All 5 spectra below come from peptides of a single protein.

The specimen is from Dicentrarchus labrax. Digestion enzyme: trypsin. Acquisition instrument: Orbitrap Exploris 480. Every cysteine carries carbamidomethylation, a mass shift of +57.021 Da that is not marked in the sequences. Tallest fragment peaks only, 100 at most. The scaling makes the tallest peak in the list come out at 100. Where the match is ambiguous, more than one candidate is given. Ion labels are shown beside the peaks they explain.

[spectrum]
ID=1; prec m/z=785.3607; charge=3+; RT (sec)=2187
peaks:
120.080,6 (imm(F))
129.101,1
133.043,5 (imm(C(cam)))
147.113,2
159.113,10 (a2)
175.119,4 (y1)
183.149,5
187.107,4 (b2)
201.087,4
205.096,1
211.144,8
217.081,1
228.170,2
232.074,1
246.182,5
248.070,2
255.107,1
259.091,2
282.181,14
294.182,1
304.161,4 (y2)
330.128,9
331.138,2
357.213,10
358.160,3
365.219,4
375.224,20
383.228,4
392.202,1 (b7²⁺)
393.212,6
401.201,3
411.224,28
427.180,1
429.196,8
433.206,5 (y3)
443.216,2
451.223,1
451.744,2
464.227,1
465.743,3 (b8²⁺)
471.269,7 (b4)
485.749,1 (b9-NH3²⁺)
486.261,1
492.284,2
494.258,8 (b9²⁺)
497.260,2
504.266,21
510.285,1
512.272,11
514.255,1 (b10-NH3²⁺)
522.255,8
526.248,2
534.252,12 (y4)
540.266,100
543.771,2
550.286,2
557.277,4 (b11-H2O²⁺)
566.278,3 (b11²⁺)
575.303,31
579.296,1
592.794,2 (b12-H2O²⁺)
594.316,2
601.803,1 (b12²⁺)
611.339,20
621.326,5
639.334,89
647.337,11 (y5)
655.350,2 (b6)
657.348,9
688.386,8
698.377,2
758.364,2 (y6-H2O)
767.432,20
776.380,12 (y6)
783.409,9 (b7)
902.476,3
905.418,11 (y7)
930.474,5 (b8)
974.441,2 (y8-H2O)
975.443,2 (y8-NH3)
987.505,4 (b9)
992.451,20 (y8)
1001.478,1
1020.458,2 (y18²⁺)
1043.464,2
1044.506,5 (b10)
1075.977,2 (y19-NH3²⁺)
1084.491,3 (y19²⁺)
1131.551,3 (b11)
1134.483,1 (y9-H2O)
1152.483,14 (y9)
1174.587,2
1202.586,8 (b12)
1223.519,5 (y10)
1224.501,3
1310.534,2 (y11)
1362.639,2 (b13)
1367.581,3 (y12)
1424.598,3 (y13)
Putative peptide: SVQRPSQFGGSACSEELTEER [99%]

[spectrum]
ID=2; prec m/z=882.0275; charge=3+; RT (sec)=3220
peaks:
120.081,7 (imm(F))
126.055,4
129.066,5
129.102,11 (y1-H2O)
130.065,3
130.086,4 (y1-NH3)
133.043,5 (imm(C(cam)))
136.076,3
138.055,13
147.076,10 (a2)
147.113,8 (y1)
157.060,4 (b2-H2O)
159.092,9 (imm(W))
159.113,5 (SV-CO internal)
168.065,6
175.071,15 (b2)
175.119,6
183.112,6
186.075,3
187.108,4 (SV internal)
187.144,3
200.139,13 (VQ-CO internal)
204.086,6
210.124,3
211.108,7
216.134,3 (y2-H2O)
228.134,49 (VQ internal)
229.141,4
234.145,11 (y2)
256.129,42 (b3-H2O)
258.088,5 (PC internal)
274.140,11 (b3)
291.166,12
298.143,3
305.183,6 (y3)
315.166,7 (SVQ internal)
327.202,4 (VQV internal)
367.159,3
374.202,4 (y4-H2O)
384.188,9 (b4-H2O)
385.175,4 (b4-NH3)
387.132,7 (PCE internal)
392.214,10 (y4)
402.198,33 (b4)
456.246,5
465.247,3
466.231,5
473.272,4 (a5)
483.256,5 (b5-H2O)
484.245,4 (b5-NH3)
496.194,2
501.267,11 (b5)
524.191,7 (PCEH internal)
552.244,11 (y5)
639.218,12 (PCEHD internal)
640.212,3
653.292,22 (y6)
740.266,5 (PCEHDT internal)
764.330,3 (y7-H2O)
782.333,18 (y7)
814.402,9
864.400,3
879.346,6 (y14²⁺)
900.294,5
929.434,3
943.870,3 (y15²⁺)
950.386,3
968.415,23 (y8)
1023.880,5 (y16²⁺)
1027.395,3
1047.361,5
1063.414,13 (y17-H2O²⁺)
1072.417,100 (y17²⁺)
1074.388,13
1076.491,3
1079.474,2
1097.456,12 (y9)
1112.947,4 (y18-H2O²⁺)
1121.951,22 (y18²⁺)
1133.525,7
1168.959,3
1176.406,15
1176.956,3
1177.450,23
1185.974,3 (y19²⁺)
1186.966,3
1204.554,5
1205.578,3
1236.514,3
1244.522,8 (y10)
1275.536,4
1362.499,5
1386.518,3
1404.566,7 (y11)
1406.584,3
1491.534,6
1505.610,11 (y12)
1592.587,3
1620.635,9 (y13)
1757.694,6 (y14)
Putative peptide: SSVQVPCEHDTCFEWETCSASK [99%]

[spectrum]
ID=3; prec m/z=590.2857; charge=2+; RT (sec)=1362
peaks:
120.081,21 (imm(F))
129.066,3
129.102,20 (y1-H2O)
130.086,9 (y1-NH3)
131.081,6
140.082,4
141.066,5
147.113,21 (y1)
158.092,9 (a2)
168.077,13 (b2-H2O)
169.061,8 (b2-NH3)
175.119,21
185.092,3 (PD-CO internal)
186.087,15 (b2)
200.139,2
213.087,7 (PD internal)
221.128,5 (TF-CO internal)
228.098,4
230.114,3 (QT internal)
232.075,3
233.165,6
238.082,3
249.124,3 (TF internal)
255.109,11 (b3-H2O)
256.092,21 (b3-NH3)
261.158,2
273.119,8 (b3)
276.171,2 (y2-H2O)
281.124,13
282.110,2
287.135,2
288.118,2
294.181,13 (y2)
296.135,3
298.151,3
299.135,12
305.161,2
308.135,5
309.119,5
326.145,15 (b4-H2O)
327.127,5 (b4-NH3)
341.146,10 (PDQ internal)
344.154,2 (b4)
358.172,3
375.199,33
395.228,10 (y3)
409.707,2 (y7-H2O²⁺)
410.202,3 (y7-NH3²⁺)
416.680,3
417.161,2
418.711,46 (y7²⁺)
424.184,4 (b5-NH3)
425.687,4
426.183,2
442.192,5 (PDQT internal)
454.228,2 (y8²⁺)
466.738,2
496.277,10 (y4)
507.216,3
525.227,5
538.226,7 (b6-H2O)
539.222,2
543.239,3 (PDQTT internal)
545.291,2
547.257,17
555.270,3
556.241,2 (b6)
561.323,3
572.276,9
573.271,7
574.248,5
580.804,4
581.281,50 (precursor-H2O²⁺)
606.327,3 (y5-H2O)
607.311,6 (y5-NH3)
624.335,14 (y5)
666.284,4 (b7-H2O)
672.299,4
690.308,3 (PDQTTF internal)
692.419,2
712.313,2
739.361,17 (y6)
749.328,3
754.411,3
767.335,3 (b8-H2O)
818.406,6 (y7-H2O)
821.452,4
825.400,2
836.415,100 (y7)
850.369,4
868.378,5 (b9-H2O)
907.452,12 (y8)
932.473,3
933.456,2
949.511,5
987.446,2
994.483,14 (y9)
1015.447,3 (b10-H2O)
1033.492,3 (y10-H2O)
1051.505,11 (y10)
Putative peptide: QGSAPDQTTFK [99%]

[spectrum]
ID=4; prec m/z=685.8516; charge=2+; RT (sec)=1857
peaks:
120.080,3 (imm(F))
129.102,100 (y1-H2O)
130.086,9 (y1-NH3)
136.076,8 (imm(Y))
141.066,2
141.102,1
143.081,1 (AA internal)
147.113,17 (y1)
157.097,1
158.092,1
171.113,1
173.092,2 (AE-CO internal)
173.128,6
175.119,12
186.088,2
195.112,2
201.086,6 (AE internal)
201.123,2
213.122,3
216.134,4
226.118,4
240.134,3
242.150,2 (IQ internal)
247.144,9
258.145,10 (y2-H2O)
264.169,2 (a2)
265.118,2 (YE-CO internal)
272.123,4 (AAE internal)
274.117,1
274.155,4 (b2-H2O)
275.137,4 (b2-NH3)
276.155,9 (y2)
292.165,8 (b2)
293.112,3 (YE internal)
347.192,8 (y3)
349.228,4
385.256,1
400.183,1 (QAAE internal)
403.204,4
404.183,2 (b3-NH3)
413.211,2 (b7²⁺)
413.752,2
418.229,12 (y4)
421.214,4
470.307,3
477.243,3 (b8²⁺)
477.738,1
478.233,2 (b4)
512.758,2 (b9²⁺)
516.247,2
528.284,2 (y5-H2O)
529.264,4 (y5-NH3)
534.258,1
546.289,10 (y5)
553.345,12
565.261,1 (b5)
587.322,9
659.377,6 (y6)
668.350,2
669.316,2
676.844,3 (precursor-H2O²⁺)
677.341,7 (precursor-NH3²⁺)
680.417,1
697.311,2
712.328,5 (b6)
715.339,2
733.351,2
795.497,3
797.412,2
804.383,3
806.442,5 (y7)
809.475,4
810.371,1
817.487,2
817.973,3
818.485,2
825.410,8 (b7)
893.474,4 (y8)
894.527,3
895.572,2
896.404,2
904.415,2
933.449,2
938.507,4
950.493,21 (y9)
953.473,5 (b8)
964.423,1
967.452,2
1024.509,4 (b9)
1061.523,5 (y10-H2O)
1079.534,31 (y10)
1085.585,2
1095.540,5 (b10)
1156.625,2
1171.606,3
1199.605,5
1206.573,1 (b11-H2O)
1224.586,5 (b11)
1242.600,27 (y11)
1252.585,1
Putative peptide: KYEGSFIQAAEK [99%]

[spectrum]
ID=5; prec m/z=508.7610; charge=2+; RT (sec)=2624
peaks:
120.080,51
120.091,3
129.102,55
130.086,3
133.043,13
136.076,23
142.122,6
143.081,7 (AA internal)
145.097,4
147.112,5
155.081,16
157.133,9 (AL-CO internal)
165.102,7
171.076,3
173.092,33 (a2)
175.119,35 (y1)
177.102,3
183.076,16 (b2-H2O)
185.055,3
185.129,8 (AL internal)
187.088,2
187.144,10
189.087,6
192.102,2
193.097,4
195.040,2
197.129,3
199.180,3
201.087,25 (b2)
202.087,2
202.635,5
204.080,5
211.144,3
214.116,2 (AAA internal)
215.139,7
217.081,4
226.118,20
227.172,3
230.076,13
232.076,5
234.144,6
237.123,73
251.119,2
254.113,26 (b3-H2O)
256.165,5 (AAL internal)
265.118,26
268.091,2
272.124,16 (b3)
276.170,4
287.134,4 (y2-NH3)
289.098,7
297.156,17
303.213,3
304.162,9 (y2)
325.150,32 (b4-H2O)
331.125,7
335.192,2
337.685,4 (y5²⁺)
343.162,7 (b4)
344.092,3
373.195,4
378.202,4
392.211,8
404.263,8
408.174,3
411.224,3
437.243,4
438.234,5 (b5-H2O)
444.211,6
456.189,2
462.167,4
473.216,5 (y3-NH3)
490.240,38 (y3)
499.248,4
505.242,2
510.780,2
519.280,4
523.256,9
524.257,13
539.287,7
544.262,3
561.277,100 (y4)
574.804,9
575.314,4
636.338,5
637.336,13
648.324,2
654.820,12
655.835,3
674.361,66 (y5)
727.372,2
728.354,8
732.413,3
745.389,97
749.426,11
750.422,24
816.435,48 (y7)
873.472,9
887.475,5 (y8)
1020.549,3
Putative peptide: EAAALAWER [99%]
Probably co-isolated: TYLIMGTSK, charge 2, m/z 507.27; its peaks: y1 147.112, y2 234.144, b2 265.118, y3 335.192, b3 378.202, y4 392.211, y5 523.256, y6 636.338, y7 749.426

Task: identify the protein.
Complement component 6, duplicate 2 (LOC127370008, A0A8C4NZE6).

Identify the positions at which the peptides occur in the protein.
SVQRPSQFGGSACSEELTEER (201-221), KYEGSFIQAAEK (528-539), EAAALAWER (551-559), QGSAPDQTTFK (560-570), SSVQVPCEHDTCFEWETCSASK (957-978).

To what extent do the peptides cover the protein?
Residues covered: 75; residues in the protein: 1035; coverage: 7%.